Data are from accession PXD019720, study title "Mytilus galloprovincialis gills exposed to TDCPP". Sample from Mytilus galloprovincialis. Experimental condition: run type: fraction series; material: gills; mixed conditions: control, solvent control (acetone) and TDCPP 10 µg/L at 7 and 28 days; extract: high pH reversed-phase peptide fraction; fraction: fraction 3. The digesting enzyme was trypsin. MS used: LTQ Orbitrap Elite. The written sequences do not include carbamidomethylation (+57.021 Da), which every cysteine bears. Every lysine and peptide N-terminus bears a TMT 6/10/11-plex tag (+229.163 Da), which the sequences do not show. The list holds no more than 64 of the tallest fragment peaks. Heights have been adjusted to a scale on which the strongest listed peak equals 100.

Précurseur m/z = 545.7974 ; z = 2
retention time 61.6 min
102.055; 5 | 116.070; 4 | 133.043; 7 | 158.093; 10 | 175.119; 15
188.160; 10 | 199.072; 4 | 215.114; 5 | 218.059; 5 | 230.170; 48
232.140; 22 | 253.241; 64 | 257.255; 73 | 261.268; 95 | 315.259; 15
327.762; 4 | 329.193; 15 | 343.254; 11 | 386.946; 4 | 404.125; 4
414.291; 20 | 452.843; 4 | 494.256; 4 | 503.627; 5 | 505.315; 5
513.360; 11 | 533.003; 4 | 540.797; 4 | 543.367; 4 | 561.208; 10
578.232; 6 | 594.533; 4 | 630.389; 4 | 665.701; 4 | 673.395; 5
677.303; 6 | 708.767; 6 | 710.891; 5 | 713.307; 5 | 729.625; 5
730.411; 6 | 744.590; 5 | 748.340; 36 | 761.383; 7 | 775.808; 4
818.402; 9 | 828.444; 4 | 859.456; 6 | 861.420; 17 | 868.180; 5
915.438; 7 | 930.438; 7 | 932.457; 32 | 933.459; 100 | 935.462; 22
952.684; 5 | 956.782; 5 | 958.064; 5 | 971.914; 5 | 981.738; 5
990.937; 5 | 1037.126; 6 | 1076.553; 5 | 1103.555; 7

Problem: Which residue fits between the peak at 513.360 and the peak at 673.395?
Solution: They sit 160.035 apart, and that matches cysteine (C) with carbamidomethylation (residue mass 160.031).

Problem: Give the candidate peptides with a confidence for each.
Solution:
  IAVCGEGR (99%)

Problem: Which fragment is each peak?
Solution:
whole tag	230.17
y7	748.34
y2	232.14
b2	414.29
a1	315.26
y1	175.12
b3	513.36
b1	343.25
y5-NH3	561.21
y1-NH3	158.09
imm. C(cam)	133.04
b6	859.46
y5	578.23
b5	730.41
y6	677.30
b4	673.40
y2-NH3	215.11
imm. E	102.06
CGEG internal	404.13